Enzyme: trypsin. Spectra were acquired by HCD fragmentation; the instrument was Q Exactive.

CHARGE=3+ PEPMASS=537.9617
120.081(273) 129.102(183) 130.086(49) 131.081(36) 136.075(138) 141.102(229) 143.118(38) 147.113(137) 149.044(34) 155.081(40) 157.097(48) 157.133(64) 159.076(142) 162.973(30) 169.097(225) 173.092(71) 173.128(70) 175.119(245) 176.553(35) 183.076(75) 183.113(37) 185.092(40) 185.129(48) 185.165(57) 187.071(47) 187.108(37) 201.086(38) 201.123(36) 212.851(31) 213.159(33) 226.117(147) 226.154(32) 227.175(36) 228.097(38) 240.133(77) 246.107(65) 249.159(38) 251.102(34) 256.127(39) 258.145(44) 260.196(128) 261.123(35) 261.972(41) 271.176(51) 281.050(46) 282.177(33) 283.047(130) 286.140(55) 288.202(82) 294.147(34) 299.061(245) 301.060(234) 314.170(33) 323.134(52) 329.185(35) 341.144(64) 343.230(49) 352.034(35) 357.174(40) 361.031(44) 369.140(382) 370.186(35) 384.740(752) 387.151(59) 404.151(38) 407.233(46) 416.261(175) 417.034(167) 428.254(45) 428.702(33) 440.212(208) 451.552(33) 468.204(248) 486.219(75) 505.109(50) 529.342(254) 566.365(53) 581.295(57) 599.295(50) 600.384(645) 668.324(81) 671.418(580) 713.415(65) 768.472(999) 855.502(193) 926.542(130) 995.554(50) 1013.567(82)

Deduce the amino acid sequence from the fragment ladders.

Converting the precursor at m/z 537.9617 (3+) to neutral mass gives 1610.863 Da.

y ions read from the C-terminal end; the starting point is water plus a proton (19.018):
y1 175.119: +156.101 = R
y2 288.202: +113.083 = L/I
y3 416.261: +128.059 = Q
y4 529.342: +113.081 = L/I
y5 600.384: +71.042 = A
y6 671.418: +71.034 = A
y7 768.472: +97.054 = P
y8 855.502: +87.030 = S
y9 926.542: +71.040 = A
y10 1013.567: +87.025 = S
Beyond the last y ion, up to the whole peptide (MH+): 598.30 = a gap of unknown composition

We read the b series from the N-terminus, starting from a proton (1.007):
b2 201.086: +200.079 = a gap that may be A + E (this step gives no order)
b ion 387.151: +186.065 = a gap that may be W, or A + D, or E + G (this step gives no order)
b ion 486.219: +99.068 = V
b ion 599.295: +113.076 = L/I

So far the sequence reads (200.079 Da)(186.065 Da)VLSASPAALQLR, with masses in place of the unread parts. Leu and Ile weigh the same, so both are written L.

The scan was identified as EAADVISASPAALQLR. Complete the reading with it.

200.079 Da is EA, whose residues add up to 200.080.
186.065 Da is AD, whose residues add up to 186.064.
The whole peptide comes to 1610.863 Da, against 1610.863 measured.

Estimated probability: 99%
What each peak is: 131.081 [int. SA-CO], 141.102 [int. PA-CO], 157.097 [int. SP-CO], 157.133 [int. AL-CO], 159.076 [int. SA], 169.097 [int. PA], 173.092 [a2], 173.128 [int. IS-CO], 175.119 [y1], 183.076 [b2-H2O], 183.113 [int. IS-H2O], 185.092 [int. SP], 185.129 [int. AL], 185.165 [int. VI-CO], 187.071 [int. AD], 201.086 [b2], 201.123 [int. IS], 213.159 [int. VI], 228.097 [int. SAS-H2O], 240.133 [int. PAA], 246.107 [int. SAS], 256.127 [int. ASP], 271.176 [y2-NH3], 286.140 [int. ADV], 288.202 [y2], 357.174 [int. AADV], 369.140 [b4-H2O], 384.740 [y7²⁺], 387.151 [b4], 416.261 [y3], 428.254 [y8²⁺], 468.204 [b5-H2O], 486.219 [b5], 529.342 [y4], 581.295 [b6-H2O], 599.295 [b6], 600.384 [y5], 668.324 [b7-H2O], 671.418 [y6], 768.472 [y7], 855.502 [y8], 926.542 [y9], 995.554 [y10-H2O], 1013.567 [y10]